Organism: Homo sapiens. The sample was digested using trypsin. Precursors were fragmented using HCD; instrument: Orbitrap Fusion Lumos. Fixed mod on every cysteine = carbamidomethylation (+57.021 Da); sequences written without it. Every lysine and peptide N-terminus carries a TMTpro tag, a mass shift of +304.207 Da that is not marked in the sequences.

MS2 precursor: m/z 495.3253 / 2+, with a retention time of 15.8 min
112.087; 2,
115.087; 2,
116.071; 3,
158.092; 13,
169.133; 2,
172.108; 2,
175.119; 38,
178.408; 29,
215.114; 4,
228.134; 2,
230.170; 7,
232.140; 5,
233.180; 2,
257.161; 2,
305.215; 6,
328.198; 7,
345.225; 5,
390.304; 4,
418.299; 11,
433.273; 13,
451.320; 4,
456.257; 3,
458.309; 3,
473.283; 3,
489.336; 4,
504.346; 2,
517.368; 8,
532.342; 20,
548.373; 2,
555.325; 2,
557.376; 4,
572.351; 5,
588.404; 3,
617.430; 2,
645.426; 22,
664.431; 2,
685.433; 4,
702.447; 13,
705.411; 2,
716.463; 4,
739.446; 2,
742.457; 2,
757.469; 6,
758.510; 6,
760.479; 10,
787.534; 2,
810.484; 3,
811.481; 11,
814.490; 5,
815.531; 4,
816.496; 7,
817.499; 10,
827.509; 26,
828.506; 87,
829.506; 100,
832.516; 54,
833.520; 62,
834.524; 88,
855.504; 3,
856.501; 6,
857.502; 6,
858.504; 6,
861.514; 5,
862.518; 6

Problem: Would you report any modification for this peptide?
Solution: None.

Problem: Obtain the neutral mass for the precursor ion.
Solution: From (m/z − 1.00728) × 2 we get 988.636 Da.

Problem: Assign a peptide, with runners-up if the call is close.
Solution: IGLGLGR
Reliability: 90%
Alternatives: -

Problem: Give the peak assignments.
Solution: 175.119: y1, 645.426: b4, 158.092: y1-NH3, 418.299: b1, 328.198: y3-NH3, 758.510: b5, 305.215: whole tag, 345.225: y3, 232.140: y2, 572.351: y6, 215.114: y2-NH3, 815.531: b6, 390.304: a1, 588.404: b3, 617.430: a4, 787.534: a6, 555.325: y6-NH3, 112.087: imm R-NH3